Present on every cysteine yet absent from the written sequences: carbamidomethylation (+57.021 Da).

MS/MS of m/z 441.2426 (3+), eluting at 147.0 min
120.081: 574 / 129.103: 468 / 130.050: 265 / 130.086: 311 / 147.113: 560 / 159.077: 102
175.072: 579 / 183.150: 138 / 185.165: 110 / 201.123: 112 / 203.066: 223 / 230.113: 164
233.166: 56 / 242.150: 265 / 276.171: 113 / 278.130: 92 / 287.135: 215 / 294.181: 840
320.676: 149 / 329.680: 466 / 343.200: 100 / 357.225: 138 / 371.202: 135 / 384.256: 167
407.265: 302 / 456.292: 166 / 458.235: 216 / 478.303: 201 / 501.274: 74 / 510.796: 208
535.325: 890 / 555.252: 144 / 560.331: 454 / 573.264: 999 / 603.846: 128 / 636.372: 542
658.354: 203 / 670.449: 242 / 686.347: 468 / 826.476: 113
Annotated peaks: 147.113 y1 | 294.181 y2 | 407.265 y3 | 478.303 y4 | 535.325 y5 | 636.372 y6 | 510.796 y9++ | 560.331 y10++ | 603.846 y11++ | 203.066 b2 | 458.235 b4 | 573.264 b5 | 287.135 b5++ | 686.347 b6 | 129.103 y1-H2O | 130.086 y1-NH3 | 276.171 y2-H2O | 555.252 b5-H2O | 278.130 b5-H2O++ | 175.072 a2 | 658.354 a6 | 159.077 internal TG | 230.113 internal TGA | 242.150 internal GAL | 343.200 internal ITGA | 371.202 internal VRD | 120.081 F immonium
Ranking:
* N[+0.9840]SVRDITGALFK	0.99
Theoretical neutral mass: 1320.7038 Da; Intensity explained: 81%; Cleavages seen: 11 of 11; Protein match: Cytochrome P450 1A2 (CYP1A2, P05177); Location: 278-289; Species: Homo sapiens; Observed mass: 1320.706 Da

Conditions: The analysed material came from Homo sapiens. Sample conditions: method: Q Exactive, LC-MS/MS. The proteins were cleaved with trypsin. Fragmented by HCD.